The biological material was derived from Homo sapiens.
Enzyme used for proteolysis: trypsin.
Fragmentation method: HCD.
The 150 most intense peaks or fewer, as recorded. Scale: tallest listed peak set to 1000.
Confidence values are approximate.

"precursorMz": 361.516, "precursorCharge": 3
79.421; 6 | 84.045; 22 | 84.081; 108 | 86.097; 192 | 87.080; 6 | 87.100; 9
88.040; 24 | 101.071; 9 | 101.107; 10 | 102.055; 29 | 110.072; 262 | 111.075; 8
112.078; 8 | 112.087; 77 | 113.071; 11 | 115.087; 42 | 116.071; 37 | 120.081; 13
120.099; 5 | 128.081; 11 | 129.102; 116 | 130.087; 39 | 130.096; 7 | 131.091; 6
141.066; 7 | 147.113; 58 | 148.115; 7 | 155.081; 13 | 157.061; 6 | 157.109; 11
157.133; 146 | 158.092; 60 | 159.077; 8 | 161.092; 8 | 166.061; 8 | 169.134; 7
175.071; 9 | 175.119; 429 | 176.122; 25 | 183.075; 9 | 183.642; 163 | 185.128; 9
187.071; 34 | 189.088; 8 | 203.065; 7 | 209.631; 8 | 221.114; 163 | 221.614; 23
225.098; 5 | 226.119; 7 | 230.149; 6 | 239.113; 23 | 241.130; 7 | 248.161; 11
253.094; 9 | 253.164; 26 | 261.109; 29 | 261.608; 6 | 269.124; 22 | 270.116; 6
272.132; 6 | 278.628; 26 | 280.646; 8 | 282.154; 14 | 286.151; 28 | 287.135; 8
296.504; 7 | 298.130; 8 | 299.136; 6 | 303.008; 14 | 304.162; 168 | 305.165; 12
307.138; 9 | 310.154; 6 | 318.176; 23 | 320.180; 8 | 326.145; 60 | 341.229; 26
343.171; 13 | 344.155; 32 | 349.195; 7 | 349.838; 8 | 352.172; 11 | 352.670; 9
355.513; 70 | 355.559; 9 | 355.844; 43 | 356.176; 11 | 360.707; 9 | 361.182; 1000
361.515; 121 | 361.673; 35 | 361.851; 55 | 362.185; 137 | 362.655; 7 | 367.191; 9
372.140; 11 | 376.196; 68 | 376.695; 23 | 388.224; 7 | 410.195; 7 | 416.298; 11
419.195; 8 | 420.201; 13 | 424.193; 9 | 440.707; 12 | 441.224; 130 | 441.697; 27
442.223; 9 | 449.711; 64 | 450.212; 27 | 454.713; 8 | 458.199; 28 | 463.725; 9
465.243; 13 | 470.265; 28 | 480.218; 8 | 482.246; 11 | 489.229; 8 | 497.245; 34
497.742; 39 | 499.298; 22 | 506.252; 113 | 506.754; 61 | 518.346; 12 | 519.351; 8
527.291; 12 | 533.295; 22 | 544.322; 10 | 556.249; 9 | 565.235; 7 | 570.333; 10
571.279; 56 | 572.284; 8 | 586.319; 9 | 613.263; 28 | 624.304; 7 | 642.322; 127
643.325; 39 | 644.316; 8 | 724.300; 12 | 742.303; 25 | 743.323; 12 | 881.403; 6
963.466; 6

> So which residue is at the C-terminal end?
R (arginine).

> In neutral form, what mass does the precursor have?
Using (m/z − 1.00728) × 3, the mass is 1081.526 Da.

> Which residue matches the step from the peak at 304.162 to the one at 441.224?
Peak-to-peak difference 137.062; matches histidine (H), residue mass 137.059.

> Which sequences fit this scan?
ALREGDHER (99%)

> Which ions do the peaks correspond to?
imm(E-H2O): 84.05
imm(L/I): 86.10
imm(L/I) isotope: 87.10
imm(D): 88.04
imm(E): 102.06
imm(H): 110.07
imm(H) isotope: 111.08
imm(R-NH3): 112.09
y1-H2O: 157.11
a2: 157.13
y1-NH3: 158.09
internal EG-CO: 159.08
y1: 175.12
y1 isotope: 176.12
b2: 185.13
internal EG: 187.07
y3++: 221.11
y3++ isotope: 221.61
internal DH-CO: 225.10
internal DH: 253.09
y4-NH3++: 270.12
y4++: 278.63
y2-H2O: 286.15
y2-NH3: 287.14
y5-H2O++: 298.13
y2: 304.16
y2 isotope: 305.17
y5++: 307.14
b3: 341.23
internal REG: 343.17
precursor-H2O+++: 355.51
precursor-H2O+++ isotope: 355.84
precursor-H2O+++ 2nd isotope: 356.18
precursor+++: 361.52
precursor+++ isotope: 361.85
y3-NH3: 424.19
y7-H2O++: 440.71
y3: 441.22
y3 isotope: 442.22
y7++: 449.71
y7++ isotope: 450.21
b8++: 454.71
internal REGD: 458.20
b4: 470.27
y8-H2O++: 497.25
y8-NH3++: 497.74
a5: 499.30
y8++: 506.25
y8++ isotope: 506.75
b5: 527.29
y4: 556.25
y5: 613.26
b6-H2O: 624.30
b6: 642.32
b6 isotope: 643.33
y6-H2O: 724.30
y6: 742.30

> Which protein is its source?
Protein disulfide-isomerase A5 (PDIA5, Q14554), residues 503 to 511.

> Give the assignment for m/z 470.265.
m/z 470.265 represents b4, namely the first 4 residues (ALRE), charge 1+.

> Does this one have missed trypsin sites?
1 in total, after R3.

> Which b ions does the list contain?
b2, b3, b4, b5, b6 and b8.